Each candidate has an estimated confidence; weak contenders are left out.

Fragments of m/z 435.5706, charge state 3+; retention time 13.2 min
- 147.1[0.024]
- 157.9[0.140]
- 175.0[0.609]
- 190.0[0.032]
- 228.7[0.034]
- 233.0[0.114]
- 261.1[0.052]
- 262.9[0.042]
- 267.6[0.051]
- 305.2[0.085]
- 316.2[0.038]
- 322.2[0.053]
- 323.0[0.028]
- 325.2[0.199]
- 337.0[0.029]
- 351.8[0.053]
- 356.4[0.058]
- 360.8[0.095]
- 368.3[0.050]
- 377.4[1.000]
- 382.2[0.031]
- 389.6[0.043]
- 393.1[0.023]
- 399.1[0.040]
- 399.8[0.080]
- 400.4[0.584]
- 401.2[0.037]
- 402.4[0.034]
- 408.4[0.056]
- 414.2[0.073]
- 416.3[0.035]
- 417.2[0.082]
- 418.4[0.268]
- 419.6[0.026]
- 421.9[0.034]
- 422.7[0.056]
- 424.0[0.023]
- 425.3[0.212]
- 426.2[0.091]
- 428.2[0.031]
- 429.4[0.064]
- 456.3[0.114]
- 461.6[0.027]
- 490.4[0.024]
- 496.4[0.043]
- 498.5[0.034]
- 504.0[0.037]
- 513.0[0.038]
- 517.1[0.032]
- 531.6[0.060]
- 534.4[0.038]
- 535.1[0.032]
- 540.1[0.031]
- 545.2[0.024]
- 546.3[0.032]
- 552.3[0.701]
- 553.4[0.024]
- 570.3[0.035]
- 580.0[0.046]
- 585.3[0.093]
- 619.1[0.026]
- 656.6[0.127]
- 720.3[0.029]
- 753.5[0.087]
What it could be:
1) SQHAGAPAEPIVK [0.99]
Formula: C57H93N17O18
Monoisotopic mass: 1303.6884 Da
Precursor mass error: +1.2 ppm
Share of listed intensity explained: 42%
Cleavages seen: 5 of 12
What each peak is: y1 (147.1); a3 or b7^2 (325.2); b8^2 (360.8); y7^2 (377.4); b9^2 (425.3); y4 (456.3); b6 (552.3); b6 M+1 (553.4); y5 (585.3); y6 (656.6); b8 (720.3); y7 (753.5)

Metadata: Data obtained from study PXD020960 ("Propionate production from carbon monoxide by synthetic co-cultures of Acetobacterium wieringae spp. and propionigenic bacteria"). The study covers Acetobacterium wieringae and Anaerotignum neopropionicum DSM 3847. Sample conditions: strain: Acetobacterium wieringae strain JM + Anaerotignum neopropionicum DSM 3847; material: cell pellet; treatment: carbon monoxide with 20 mM acetate; medium: basal medium with 1 mM formate, 0.1 g/L yeast extract, 20 mM acetate, CO/N2/CO2 (50:30:20) headspace; time: day 4; extract: SDS lysate, in-gel trypsin digest; fraction: gel slice 1. Cleaved with trypsin. The fragmentation method was CID, and the measurements were made on LTQ Orbitrap. Fragment masses are of low resolution, good to about 0.5 m/z.